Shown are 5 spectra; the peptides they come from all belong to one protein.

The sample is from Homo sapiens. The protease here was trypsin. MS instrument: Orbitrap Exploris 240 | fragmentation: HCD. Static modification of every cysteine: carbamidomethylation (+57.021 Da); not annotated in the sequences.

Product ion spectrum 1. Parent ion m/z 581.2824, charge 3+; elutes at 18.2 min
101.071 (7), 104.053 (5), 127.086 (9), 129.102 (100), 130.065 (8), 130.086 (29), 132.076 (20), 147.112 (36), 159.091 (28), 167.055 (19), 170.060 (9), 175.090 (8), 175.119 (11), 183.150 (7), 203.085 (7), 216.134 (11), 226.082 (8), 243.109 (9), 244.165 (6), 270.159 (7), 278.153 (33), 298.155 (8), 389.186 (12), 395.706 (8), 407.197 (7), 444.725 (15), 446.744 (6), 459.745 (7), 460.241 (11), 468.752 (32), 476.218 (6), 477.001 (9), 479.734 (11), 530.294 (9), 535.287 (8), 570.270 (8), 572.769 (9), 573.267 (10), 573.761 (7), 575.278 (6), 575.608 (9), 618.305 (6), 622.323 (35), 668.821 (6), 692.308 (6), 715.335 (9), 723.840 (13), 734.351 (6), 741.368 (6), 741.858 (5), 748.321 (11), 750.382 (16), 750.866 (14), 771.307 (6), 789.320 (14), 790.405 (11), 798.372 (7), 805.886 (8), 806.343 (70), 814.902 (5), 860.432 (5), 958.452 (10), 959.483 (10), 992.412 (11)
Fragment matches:
y1	147.112
y2	278.153
y3	407.197
y4	535.287
y5	622.323
y7^2+	468.752
y11^2+	750.382
b2	243.109
b6	806.343
b7	992.412
b12^2+	798.372
y1-H2O	129.102
y1-NH3	130.086
y3-H2O	389.186
y7-H2O^2+	459.745
y7-NH3^2+	460.241
y11-H2O^2+	741.368
y11-NH3^2+	741.858
y12-NH3^2+	805.886
b2-NH3	226.082
b6-NH3	789.320
b11-H2O^2+	723.840
precursor-H2O^3+	575.278
precursor-NH3^3+	575.608
int KS	216.134
int SKEM	476.218
imm(Q)	101.071
imm(M)	104.053
imm(W)	159.091
Proposed peptide: NQYREDWKSKEMK
Estimated confidence: 0.99

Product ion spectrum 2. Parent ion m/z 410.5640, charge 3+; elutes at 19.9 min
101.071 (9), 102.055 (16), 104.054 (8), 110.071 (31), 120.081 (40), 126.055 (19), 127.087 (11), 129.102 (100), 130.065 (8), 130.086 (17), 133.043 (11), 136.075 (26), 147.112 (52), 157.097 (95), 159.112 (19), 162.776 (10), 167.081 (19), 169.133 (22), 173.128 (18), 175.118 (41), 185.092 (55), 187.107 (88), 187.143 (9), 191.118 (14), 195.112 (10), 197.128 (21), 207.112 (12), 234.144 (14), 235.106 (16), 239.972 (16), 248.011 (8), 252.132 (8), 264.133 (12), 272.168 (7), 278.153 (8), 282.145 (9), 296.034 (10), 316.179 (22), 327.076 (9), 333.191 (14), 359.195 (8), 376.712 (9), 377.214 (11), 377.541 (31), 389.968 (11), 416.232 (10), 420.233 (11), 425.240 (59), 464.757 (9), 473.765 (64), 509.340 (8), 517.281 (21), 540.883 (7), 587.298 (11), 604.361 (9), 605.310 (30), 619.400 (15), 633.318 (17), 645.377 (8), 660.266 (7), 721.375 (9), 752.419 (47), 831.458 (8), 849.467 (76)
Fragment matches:
y1	147.112
y2	333.191
y6	752.419
y6^2+	376.712
y7	849.467
y7^2+	425.240
y8^2+	473.765
y8^3+	316.179
y9^2+	517.281
y10^3+	377.541
b2	197.128
y1-H2O	129.102
y1-NH3	130.086
a2	169.133
int PPG	252.132
int PSP-H2O	264.133
int PSP	282.145
int PGHK	420.233
imm(H)	110.071
Proposed peptide: VPSPPPGHKWK
Estimated confidence: 0.99

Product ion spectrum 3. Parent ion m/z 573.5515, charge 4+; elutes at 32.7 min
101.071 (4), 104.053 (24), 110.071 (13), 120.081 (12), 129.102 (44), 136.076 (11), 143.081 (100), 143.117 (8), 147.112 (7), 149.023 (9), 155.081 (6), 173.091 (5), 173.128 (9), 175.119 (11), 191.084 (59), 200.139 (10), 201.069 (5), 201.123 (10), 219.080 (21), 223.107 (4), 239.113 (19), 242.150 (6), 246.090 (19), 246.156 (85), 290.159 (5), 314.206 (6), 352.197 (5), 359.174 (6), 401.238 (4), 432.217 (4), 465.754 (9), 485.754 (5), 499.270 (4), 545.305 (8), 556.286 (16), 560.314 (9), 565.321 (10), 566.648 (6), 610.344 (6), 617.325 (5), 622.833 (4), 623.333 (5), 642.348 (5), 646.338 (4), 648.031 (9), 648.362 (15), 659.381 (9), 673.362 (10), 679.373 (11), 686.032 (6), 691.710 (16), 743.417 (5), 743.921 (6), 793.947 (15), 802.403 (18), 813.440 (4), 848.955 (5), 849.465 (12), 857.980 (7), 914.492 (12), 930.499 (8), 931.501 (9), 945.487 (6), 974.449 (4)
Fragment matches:
y1	175.119
y2	246.156
y4	432.217
y5	545.305
y6	673.362
y7	802.403
y8	930.499
y8^2+	465.754
y10^2+	565.321
y11^2+	622.833
y12^2+	679.373
y13^2+	743.417
y14^2+	793.947
y15^2+	857.980
y17^3+	648.031
y18^3+	691.710
b2	219.080
y15-NH3^2+	849.465
b2-H2O	201.069
a2	191.084
int AK	200.139
int LQ	242.150
int MN	246.090
int MNL	359.174
imm(Q)	101.071
imm(M)	104.053
y11^2+ isotope	623.333
y17^3+ isotope	648.362
y13^2+ isotope	743.921
y8 isotope	931.501
Proposed peptide: SMMNLQTKIDAKKEQLADAR
Estimated confidence: 0.99

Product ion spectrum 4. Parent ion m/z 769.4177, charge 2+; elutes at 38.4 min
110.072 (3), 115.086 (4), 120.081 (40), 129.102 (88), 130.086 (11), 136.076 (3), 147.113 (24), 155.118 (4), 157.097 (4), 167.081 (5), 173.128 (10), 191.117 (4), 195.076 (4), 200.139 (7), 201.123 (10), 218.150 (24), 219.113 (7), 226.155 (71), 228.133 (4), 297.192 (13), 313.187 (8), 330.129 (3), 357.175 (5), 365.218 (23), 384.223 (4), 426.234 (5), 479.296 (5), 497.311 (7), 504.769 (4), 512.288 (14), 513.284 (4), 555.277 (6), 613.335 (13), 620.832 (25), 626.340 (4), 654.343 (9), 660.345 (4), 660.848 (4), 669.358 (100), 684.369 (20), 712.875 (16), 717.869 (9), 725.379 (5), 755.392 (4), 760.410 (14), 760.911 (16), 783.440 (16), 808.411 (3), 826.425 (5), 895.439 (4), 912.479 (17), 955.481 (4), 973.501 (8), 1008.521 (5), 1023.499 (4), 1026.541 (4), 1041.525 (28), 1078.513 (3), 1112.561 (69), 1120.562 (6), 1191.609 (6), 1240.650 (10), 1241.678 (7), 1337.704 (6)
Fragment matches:
y1	147.113
y2	218.150
y3	365.218
y4	512.288
y5	613.335
y6	684.369
y7	783.440
y8	912.479
y9	1041.525
y10	1112.561
y11	1240.650
y11^2+	620.832
y12	1337.704
y12^2+	669.358
y13^2+	712.875
b2	201.123
b5	497.311
b7	755.392
b10	1026.541
b12^2+	660.848
y1-H2O	129.102
y1-NH3	130.086
y2-H2O	200.139
b5-H2O	479.296
b10-H2O^2+	504.769
a2	173.128
precursor-H2O^2+	760.410
int FA-CO	191.117
int FA	219.113
int PK	226.155
int PKA	297.192
int SPK	313.187
int AEE	330.129
int SPKA	384.223
int PKAE	426.234
int PKAEE	555.277
int PKAEEV	654.343
imm(F)	120.081
precursor-H2O^2+ isotope	760.911
Proposed peptide: LSPKAEEVATFFAK
Estimated confidence: 0.99

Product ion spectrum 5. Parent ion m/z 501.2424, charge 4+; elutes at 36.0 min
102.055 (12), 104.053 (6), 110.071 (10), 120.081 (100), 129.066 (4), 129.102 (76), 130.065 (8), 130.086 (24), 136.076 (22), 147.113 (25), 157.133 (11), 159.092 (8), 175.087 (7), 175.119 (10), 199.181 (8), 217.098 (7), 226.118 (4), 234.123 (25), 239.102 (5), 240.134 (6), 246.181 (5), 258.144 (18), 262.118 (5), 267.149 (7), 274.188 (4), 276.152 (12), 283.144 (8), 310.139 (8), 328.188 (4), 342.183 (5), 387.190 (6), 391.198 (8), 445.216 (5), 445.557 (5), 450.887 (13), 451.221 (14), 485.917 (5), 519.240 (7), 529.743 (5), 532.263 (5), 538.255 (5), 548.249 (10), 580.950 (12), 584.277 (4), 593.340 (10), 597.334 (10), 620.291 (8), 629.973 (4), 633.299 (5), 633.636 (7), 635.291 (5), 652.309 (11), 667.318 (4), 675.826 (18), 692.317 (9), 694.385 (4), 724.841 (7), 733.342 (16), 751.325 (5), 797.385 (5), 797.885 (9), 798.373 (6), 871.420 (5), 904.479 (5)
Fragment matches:
y1	147.113
y2	276.152
y4	519.240
y5	620.291
y6	751.325
y10^2+	675.826
y10^3+	450.887
y11^2+	733.342
y12^2+	797.385
y13^3+	580.950
y14^3+	629.973
b2	262.118
b5	652.309
y1-H2O	129.102
y1-NH3	130.086
y2-H2O	258.144
y3-H2O	387.190
y10-NH3^2+	667.318
a2	234.123
int FKD	391.198
imm(E)	102.055
imm(M)	104.053
imm(F)	120.081
imm(W)	159.092
y10^3+ isotope	451.221
y12^2+ isotope	797.885
Proposed peptide: NFFKDWRKEMTNEEK
Estimated confidence: 0.99

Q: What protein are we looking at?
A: DNA topoisomerase 1 (TOP1, P11387).

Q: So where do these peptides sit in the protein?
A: LSPKAEEVATFFAK (249-262), NFFKDWRKEMTNEEK (277-291), VPSPPPGHKWK (392-402), NQYREDWKSKEMK (459-471), SMMNLQTKIDAKKEQLADAR (643-662).

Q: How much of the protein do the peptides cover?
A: 73 of the 765 residues, or 10%.